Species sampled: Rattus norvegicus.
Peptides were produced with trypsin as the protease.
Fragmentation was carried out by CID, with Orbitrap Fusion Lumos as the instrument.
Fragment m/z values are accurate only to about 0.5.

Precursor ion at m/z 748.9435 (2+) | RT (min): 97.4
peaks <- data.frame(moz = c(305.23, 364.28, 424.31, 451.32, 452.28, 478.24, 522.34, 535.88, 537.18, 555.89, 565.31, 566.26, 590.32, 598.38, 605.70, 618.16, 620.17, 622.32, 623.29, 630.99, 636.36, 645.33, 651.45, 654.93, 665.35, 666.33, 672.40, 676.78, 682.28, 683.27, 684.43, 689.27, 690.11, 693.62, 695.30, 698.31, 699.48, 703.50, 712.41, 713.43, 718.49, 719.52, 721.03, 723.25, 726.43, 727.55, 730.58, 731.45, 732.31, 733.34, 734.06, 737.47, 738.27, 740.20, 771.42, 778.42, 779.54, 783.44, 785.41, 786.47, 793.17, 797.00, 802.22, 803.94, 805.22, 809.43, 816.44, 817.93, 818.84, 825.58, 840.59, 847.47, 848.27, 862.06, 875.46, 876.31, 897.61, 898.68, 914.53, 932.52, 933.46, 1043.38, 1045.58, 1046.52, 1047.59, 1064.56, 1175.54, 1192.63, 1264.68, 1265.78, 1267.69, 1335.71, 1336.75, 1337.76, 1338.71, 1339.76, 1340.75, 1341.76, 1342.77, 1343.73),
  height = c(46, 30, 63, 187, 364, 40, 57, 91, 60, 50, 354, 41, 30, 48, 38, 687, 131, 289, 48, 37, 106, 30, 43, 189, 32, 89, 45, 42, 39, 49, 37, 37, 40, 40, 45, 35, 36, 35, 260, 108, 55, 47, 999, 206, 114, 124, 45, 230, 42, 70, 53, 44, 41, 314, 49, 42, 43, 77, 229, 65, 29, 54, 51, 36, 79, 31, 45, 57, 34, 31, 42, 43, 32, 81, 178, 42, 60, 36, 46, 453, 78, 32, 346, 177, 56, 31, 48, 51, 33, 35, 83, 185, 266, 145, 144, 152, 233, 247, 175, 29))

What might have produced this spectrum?
1. [+304.2071]-FIFYGNK[+304.2071], very high, 98%

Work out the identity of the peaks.
y1 451.32
y3 622.32
y4 785.41
y5 932.52
y6 1045.58
b1 452.28
b3 712.41
b4 875.46
b5-H2O 914.53
a1 424.31
a4 847.47
y2 or b2 565.31
prec-H2O++ 740.20
y3 iso1 623.29
b3 iso1 713.43
y4 iso1 786.47
b4 iso1 876.31
y5 iso1 933.46

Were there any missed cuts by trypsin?
The peptide contains none.